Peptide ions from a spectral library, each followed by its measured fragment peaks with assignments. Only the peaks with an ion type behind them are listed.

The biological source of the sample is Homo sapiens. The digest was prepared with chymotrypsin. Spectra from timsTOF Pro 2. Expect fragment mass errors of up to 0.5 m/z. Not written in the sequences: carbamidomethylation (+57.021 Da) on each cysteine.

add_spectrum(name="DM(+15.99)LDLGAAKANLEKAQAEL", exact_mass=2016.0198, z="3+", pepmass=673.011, data=[
    (821.45, 100, "y16²⁺"),
    (877.98, 77, "y17²⁺"),
    (707.40, 70, "y14²⁺"),
    (604.29, 50, "b5"),
    (763.94, 38, "y15²⁺"),
    (491.20, 35, "b4"),
    (263.10, 32, "b2"),
    (376.18, 23, "b3"),
    (803.37, 15, "b8"),
    (607.86, 12, "y11²⁺"),
    (943.49, 12, "b18²⁺"),
    (661.36, 10, "b6"),
    (732.33, 10, "b7"),
    (770.40, 10, "y7-H2O or b15-H2O²⁺"),
    (678.88, 10, "y13²⁺"),
    (605.29, 9, "b5+i")
])
Reliability: high, 99%

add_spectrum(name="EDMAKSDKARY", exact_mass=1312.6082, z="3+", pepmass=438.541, data=[
    (739.38, 100, "y6"),
    (432.90, 95, "p-H2O³⁺"),
    (469.78, 90, "y8²⁺"),
    (409.25, 65, "y3"),
    (592.81, 61, "y10²⁺"),
    (535.30, 57, "y9²⁺"),
    (740.39, 48, "y6+i"),
    (434.27, 38, "y7²⁺"),
    (537.34, 36, "y4"),
    (652.36, 29, "y5"),
    (759.30, 18, "b7-H2O"),
    (867.47, 17, "y7"),
    (370.22, 16, "y6²⁺"),
    (410.25, 16, "y3+i"),
    (722.37, 15, "y6-NH3"),
    (378.55, 11, "b10³⁺"),
    (938.50, 10, "y8"),
    (326.70, 10, "y5²⁺"),
    (425.26, 10, "y7-H2O²⁺"),
    (721.38, 9, "y6-H2O"),
    (538.34, 9, "y4+i"),
    (520.31, 9, "y4-NH3"),
    (583.80, 8, "y10-H2O²⁺"),
    (460.78, 7, "y8-H2O²⁺"),
    (653.37, 6, "y5+i"),
    (338.22, 6, "y2")
])
Reliability: high, 99%